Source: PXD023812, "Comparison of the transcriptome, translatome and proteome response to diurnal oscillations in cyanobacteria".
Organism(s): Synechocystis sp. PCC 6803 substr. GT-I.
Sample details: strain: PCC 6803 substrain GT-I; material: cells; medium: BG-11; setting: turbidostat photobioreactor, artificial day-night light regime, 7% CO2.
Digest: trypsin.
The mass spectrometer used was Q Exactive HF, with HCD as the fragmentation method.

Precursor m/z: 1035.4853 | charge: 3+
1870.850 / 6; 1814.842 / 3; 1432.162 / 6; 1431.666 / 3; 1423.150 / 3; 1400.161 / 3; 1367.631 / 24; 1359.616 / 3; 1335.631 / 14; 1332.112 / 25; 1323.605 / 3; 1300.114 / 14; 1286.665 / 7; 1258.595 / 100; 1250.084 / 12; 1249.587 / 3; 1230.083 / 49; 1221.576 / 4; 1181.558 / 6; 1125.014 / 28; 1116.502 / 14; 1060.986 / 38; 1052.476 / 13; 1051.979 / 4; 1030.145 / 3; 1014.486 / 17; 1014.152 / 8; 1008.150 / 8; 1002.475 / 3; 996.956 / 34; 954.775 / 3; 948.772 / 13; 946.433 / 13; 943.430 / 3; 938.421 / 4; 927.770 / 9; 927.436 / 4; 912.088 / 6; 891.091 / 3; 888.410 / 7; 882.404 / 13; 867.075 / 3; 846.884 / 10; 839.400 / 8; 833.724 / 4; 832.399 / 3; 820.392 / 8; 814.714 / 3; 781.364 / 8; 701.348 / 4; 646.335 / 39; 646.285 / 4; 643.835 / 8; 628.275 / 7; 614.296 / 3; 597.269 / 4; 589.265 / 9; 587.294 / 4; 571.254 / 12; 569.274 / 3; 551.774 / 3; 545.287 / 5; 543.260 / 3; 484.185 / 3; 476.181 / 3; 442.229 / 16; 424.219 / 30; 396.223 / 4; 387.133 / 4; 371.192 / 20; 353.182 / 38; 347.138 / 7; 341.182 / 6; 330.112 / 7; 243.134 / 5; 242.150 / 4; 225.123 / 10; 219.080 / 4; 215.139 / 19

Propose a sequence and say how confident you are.
EIQAM[+15.9949]GPLQQTQAMC[+57.0215]DLANRADTPLC[+57.0215]R 0.99

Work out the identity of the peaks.
545.287	y4
646.335	y5
832.399	y7
551.774	y9++
587.294	y10++
1286.665	y11
643.835	y11++
701.348	y12++
781.364	y13++
846.884	y14++
882.404	y15++
946.433	y16++
996.956	y17++
1060.986	y18++
1125.014	y19++
1181.558	y20++
1258.595	y22++
1332.112	y23++
1367.631	y24++
912.088	y24+++
1431.666	y25++
954.775	y25+++
243.134	b2
371.192	b3
442.229	b4
589.265	b5
646.285	b6
543.260	y9-NH3++
1051.979	y18-H2O++
1052.476	y18-NH3++
1116.502	y19-NH3++
1221.576	y21-NH3++
1249.587	y22-H2O++
1250.084	y22-NH3++
1300.114	y23-CH4SO++
1323.605	y23-NH3++
1335.631	y24-CH4SO++
1423.150	y25-NH3++
225.123	b2-H2O
353.182	b3-H2O
424.219	b4-H2O
571.254	b5-H2O
628.275	b6-H2O
839.400	b8-NH3
215.139	a2
1014.152	precursor-CH4SO+++
219.080	internal-AM[+15.9949]
242.150	internal-IQ
347.138	internal-QAM[+15.9949]
396.223	internal-GPLQ
1014.486	precursor-CH4SO+++ isotope
1432.162	y25++ isotope